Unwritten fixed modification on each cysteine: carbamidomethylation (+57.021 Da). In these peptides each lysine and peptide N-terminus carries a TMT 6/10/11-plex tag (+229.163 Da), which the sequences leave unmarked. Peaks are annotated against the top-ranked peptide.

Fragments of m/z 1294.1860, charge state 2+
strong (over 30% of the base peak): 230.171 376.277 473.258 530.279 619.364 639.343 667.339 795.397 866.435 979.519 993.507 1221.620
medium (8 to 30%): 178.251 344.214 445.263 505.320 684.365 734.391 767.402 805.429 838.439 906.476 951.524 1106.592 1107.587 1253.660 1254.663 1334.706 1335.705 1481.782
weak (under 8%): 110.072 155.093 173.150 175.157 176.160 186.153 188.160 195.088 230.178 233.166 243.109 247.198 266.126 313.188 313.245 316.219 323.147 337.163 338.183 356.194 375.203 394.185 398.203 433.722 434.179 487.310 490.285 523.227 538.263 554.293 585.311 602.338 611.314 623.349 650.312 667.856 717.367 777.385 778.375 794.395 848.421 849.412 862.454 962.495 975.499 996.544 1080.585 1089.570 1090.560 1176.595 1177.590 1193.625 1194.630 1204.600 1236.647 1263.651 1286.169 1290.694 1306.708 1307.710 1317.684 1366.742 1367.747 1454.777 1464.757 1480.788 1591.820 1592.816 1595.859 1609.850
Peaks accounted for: 110.072 (imm. H) | 195.088 (int(GH)) | 230.171 (cleaved tag) | 243.109 (int(QN)) | 266.126 (int(HQ)) | 313.188 (int(QAI)) | 316.219 (a1) | 323.147 (int(GHQ)) | 337.163 (int(HQA)) | 344.214 (b1) | 356.194 (int(IQN)) | 375.203 (int(NIF)) | 376.277 (y1) | 394.185 (int(GHQA)) | 445.263 (a2) | 473.258 (b2) | 487.310 (y2-H2O) | 505.320 (y2) | 530.279 (b3) | 602.338 (y3-NH3) | 611.314 (b9++) | 619.364 (y3) | 639.343 (a4) | 650.312 (b4-NH3) | 667.339 (b4) | 667.856 (b10++) | 717.367 (y4-NH3) | 734.391 (y4) | 767.402 (a5) | 777.385 (b5-H2O) | 778.375 (b5-NH3) | 795.397 (b5) | 805.429 (y5) | 838.439 (a6) | 848.421 (b6-H2O) | 849.412 (b6-NH3) | 866.435 (b6) | 906.476 (y6) | 951.524 (a7) | 962.495 (b7-NH3) | 975.499 (y7-H2O) | 979.519 (b7) | 993.507 (y7) | 1089.570 (b8-H2O) | 1090.560 (b8-NH3) | 1106.592 (y8) | 1107.587 (b8) | 1193.625 (a9) | 1194.630 (a9 isotope) | 1204.600 (b9-NH3) | 1221.620 (b9) | 1253.660 (y9) | 1254.663 (y9 isotope) | 1306.708 (a10) | 1307.710 (a10 isotope) | 1317.684 (b10-NH3) | 1334.706 (b10) | 1335.705 (b10 isotope) | 1366.742 (y10) | 1367.747 (y10 isotope) | 1464.757 (b11-NH3) | 1480.788 (y11) | 1481.782 (b11) | 1591.820 (y12-NH3) | 1592.816 (y12-NH3 isotope)
Rank 1: NEGHQAIQNIFISTADNEK 0.99
Modified residues: only the fixed ones; Monoisotopic mass: 2586.3444 Da; Bonds covered: 18 of 18; From protein: Rubrerythrin (Dhaf_0382, B8G1S6); Precursor neutral mass: 2586.357 Da

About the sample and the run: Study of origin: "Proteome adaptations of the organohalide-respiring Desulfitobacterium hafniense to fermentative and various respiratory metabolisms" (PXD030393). The sample was sourced from Desulfitobacterium hafniense DCB-2. Digestion: trypsin. Fragmentation by HCD; spectra measured on Orbitrap Fusion Lumos.